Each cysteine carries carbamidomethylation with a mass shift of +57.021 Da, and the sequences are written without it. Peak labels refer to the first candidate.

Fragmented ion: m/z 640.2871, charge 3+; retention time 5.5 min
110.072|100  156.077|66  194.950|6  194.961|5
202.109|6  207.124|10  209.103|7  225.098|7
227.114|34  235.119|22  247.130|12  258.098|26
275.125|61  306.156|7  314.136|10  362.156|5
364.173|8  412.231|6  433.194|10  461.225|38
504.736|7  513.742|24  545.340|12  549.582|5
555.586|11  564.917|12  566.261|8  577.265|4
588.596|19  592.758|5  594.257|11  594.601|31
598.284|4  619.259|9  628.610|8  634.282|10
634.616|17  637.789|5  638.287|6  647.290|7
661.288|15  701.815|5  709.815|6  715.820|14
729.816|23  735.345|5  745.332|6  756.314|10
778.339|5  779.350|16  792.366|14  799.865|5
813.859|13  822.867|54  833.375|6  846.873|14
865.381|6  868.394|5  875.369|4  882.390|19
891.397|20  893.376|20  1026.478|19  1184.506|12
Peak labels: y1 156.077; y2 227.114; y3 364.173; y4 461.225; y5 598.284; y6 735.345; y7 792.366; y9 1026.478; y9 2+ 513.742; y13 2+ 779.350; y14 2+ 822.867; y15 2+ 891.397; y15 3+ 594.601; b2 275.125; b3 362.156; b6 756.314; b7 893.376; b10 1184.506; b10 2+ 592.758; b11 2+ 661.288; b12 2+ 729.816; b13 2+ 778.339; b14 2+ 846.873; b15 2+ 882.390; y2-H2O 209.103; y11-NH3 2+ 637.789; y12-H2O 2+ 701.815; y14-H2O 2+ 813.859; b7-H2O 875.369; a2 247.130; a7 865.381; parent-H2O 3+ 634.282; parent-NH3 3+ 634.616; int. HP-CO 207.124; int. HS 225.098; int. HP 235.119; int. PHA 306.156; int. PHGHH 566.261; immonium H 110.072; y11-NH3 2+ isotope 638.287
Possible sequences:
1. HHSHEQHPHGHHPHAH	near certain, 99%
Precursor error: +0.7 ppm | From protein: Histidine-rich glycoprotein (HRG, P04196) | Location: 354-369 | Taxon: Homo sapiens | Neutral mass: 1917.839 Da

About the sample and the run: Source organism: Homo sapiens. Recorded for this sample: material: blood plasma. Ions fragmented via HCD.